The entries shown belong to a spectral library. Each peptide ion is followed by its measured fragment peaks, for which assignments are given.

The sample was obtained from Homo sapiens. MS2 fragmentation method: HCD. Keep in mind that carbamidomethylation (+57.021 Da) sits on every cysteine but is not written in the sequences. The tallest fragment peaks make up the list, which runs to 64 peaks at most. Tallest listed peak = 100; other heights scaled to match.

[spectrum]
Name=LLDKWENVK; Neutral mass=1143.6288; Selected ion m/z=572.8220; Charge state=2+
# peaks
(110.07 5)
(120.08 13)
(129.10 32) y1-H2O
(130.09 17) y1-NH3
(143.12 15)
(147.11 29) y1
(199.18 80) a2
(201.12 9)
(214.49 6)
(226.12 13)
(227.18 15) b2
(244.13 11) int(DK)
(246.18 10) y2
(343.20 9) y3-NH3
(356.16 6)
(360.22 10) y3
(402.22 14) y6++
(421.12 9)
(459.74 31) y7++
(489.27 8) y4
(509.29 7)
(516.28 58) y8++
(526.31 13)
(532.32 9)
(559.25 10) int(DKWE)
(565.85 7)
(576.20 7)
(673.38 9)
(674.38 15)
(675.34 54) y5
(695.44 8)
(803.44 12) y6
(900.45 11) y7-H2O
(918.47 100) y7
Conf.: 0.99

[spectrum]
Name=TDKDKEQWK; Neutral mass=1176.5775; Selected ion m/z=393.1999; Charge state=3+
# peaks
(119.05 6)
(129.07 14)
(129.10 83) y1-H2O
(130.07 9)
(130.09 22) y1-NH3
(136.08 75)
(145.10 5)
(147.11 28) y1
(149.02 100)
(159.09 23) immonium W
(167.03 10)
(170.06 5)
(171.08 21)
(178.09 37)
(184.11 5)
(188.07 7)
(189.09 11) a2
(205.10 7)
(209.09 12)
(212.10 14)
(217.08 13) b2
(223.11 52)
(226.12 29)
(231.11 7)
(244.13 12)
(250.12 12)
(251.10 12)
(284.01 6)
(288.17 5)
(298.15 5)
(305.99 36)
(313.02 10)
(315.11 8)
(315.50 7)
(316.17 7) y2-NH3
(333.12 6)
(333.19 20) y2
(347.14 6)
(359.16 8) int(DKD)
(359.70 7) y5++
(364.16 11)
(387.53 6) parent-NH3+++
(417.21 11) y6++
(438.88 5)
(442.19 5) b4-H2O
(443.25 10)
(444.23 13) y3-NH3
(460.21 6) b4
(461.22 49)
(463.21 9)
(464.23 5)
(472.75 11) y7-NH3++
(481.26 16) y7++
(521.76 5)
(530.25 7) y8-NH3++
(538.77 13) y8++
(539.27 15) y8++ M+1
(548.25 13)
(572.29 11) y4-H2O
(590.29 17) y4
(718.39 13) y5
(815.40 6) y6-H2O
(833.42 17) y6
(834.41 12)
Conf.: 0.99